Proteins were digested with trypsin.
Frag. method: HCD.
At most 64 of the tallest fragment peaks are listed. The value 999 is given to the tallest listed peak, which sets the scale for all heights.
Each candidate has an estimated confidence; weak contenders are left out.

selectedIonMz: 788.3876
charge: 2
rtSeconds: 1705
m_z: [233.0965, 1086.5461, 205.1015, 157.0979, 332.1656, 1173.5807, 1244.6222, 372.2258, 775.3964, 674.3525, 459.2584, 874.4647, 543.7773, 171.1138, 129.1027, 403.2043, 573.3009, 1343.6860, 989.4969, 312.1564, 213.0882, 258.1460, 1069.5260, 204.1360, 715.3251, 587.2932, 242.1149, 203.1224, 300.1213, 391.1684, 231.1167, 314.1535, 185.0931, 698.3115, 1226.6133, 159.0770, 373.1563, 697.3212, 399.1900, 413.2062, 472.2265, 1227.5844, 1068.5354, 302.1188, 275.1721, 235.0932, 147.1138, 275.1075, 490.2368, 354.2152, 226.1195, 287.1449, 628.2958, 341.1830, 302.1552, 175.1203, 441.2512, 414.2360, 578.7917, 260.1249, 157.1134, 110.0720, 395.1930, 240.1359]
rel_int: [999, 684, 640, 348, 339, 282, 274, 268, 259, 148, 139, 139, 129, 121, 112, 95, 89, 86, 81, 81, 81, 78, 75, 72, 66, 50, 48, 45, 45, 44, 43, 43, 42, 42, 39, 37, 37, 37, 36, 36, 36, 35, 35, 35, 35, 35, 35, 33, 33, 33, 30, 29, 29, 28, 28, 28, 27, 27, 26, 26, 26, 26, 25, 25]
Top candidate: TMVASPDVTTNSPAGK
How sure: 99%
Monoisotopic mass: 1574.7610 Da
Precursor mass error: -0.2 ppm
Intensity explained: 91%
Backbone bonds with an ion: 14 of 15
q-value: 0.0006
Observed mass: 1574.761 Da
Order taken from the database: T1-M2
Identified fragments: y1 = 147.1138, y2 = 204.1360, y3 = 275.1721, y4 = 372.2258, y5 = 459.2584, y6 = 573.3009, y7 = 674.3525, y8 = 775.3964, y9 = 874.4647, y10 = 989.4969, y11 = 1086.5461, y11^2+ = 543.7773, y12 = 1173.5807, y13 = 1244.6222, y14 = 1343.6860, b2 = 233.0965, b3 = 332.1656, b4 = 403.2043, b5 = 490.2368, b6 = 587.2932, y1-H2O = 129.1027, y3-NH3 = 258.1460, y4-H2O = 354.2152, y5-H2O = 441.2512, y11-H2O = 1068.5354, y11-NH3 = 1069.5260, y13-H2O = 1226.6133, y13-NH3 = 1227.5844, b3-H2O = 314.1535, b5-H2O = 472.2265, a2 = 205.1015, internal SP-CO = 157.0979, internal AS = 159.0770, internal VA = 171.1138, internal SP = 185.0931, internal MV-CO = 203.1224, internal PD = 213.0882, internal PAG = 226.1195, internal MV = 231.1167, internal SPD = 300.1213, internal MVA = 302.1552, internal PDV = 312.1564, internal SPDV = 399.1900, internal PDVT = 413.2062, internal PDVTTN = 628.2958